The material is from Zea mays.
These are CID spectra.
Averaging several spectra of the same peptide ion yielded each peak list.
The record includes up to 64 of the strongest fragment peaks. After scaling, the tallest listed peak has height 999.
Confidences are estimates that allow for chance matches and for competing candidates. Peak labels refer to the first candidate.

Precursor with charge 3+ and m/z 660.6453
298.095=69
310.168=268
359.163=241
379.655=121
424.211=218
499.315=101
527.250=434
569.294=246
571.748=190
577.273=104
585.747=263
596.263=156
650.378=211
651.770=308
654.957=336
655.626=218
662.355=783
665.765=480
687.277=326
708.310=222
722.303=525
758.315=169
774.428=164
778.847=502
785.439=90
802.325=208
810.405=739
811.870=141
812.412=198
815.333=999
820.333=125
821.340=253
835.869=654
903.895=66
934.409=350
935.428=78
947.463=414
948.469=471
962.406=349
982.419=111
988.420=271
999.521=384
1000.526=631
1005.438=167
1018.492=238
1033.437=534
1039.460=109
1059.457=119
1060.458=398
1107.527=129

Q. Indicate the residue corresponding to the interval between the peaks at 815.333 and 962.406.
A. The separation is 147.073, consistent with phenylalanine (F) at residue mass 147.068.

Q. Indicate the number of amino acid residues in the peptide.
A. Peptide length = 17 residues.

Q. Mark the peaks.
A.
310.168: y2+ +YK
424.211: y3+ +N
650.378: y5+ +LL
810.405: y6+ +C[Carbamidomethyl]
947.463: y7+ +H
1018.492: y8+ +A
359.163: b3+ +SRD
527.250: b5+ +PA
687.277: b6+ +C[Carbamidomethyl]
758.315: b7+ +A
815.333: b8+ +G
962.406: b9+ +F
1033.437: b10+ +A
585.747: b11++ +H
665.765: b12++ +C[Carbamidomethyl]
722.303: b13++ +L
778.847: b14++ +L
835.869: b15++ +N
934.409: a9+
1005.438: a10+
654.957: parent-NH3+++
298.095: HC[Carbamidomethyl] internal
948.469: y7+ 13C

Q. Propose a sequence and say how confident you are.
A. SRDPAC[Carbamidomethyl]AGFAHC[Carbamidomethyl]LLNYK [99%]

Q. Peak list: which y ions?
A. y2, y3, y5, y6, y7 and y8.